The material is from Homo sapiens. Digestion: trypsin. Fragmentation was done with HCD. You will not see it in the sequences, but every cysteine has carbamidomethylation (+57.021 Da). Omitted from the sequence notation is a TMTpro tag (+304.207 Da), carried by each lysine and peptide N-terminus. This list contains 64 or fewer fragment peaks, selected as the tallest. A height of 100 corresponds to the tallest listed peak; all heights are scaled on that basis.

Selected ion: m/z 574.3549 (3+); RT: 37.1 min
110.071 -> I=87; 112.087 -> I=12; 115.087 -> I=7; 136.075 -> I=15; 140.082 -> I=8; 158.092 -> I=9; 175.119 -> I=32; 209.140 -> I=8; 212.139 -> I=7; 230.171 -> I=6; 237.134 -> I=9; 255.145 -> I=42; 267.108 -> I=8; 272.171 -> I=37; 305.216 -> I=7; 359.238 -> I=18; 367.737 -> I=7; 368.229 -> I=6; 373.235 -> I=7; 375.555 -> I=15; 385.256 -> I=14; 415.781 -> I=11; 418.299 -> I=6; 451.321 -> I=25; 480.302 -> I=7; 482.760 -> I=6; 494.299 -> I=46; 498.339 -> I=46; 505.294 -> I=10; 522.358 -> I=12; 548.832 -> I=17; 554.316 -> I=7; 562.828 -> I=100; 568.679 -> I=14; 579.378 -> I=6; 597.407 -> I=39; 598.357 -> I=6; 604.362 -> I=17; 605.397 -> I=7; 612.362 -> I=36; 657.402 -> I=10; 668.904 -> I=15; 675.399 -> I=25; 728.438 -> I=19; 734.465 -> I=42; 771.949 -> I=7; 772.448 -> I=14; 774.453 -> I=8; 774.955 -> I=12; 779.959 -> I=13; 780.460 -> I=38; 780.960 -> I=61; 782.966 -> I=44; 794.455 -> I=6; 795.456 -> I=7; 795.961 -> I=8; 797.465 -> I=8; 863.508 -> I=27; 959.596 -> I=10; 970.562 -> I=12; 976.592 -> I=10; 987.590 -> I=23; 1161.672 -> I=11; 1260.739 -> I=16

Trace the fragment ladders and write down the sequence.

Neutral precursor mass: 1720.043 Da, from m/z 574.3549 at charge 3+.

The y ladder begins at 19.018 (water plus a proton) and is read from the C-terminus:
y1 175.119: +156.101 = R
y2 272.171: +97.052 = P
y3 385.256: +113.085 = L/I
y4 498.339: +113.083 = L/I
y5 597.407: +99.068 = V
y6 734.465: +137.058 = H
y7 863.508: +129.043 = E
y8 976.592: +113.084 = L/I
y10 1161.672: +185.080 = perhaps A + N, or G + Q (order unknown)
y11 1260.739: +99.067 = V
Last y ion to whole peptide (MH+): 460.31 = R with the terminal +304.21

Together the steps give RV[185.080]LEHVLLPR, with each open stretch written as its mass. L stands for leucine or isoleucine, which have the same mass.

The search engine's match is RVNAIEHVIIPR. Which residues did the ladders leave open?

Gap 185.080 -> NA (185.080)
Total: 1720.043 Da calculated, 1720.043 Da from the precursor.

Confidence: confident, 99%
Ion assignments:
mz,ion
110.071,Imm-H
112.087,Imm-R-NH3
158.092,y1-NH3
175.119,y1
209.140,int(HV-CO)
237.134,int(HV)
255.145,y2-NH3
267.108,int(EH)
272.171,y2
305.216,intact tag
367.737,y6^2
368.229,y3-NH3
373.235,b4^2
385.256,y3
494.299,b6^2
498.339,y4
554.316,b7-NH3^2
562.828,b7^2
568.679,precursor-NH3^3
597.407,y5
612.362,b8^2
657.402,b3-NH3
668.904,b9^2
728.438,b4-NH3
734.465,y6
863.508,y7
959.596,a6
970.562,b6-NH3
976.592,y8
987.590,b6
1161.672,y10
1260.739,y11